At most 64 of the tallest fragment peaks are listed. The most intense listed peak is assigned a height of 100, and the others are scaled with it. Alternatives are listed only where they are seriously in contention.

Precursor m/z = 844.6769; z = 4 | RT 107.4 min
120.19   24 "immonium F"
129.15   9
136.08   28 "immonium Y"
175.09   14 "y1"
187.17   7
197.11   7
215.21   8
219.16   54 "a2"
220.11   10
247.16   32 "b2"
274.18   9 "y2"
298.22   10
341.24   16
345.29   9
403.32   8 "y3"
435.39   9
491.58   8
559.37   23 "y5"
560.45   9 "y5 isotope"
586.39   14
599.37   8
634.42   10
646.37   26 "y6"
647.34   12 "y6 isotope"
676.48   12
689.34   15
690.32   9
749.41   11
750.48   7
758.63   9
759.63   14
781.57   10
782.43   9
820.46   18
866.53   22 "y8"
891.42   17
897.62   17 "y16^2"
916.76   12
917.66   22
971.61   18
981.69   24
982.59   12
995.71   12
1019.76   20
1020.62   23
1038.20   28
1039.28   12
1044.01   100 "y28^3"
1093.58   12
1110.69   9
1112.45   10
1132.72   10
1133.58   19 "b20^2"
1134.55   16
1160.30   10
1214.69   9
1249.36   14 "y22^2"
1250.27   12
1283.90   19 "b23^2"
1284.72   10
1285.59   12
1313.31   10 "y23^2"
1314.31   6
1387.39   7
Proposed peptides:
  FVADGIFKAELNEFLTRELAEDGYSGVEVR picked at isotope +1	very low
  FVADGIFKAELN(+0.98)EFLTRELAEDGYSGVEVR	very low
  FVADGIFKAELNEFLTR(+0.98)ELAEDGYSGVEVR	very low

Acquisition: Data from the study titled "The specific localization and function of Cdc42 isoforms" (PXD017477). The sample derives from Homo sapiens. Recorded for this sample: strain: HEK; material: cell lysate; extract: GFP-Trap immunoprecipitation, on-bead trypsin/LysC digest; time: 2 days after transfection. Digestion enzyme: trypsin. Acquired on Orbitrap Fusion with HCD. Fragments were measured at unit resolution, so match them within 0.5 m/z.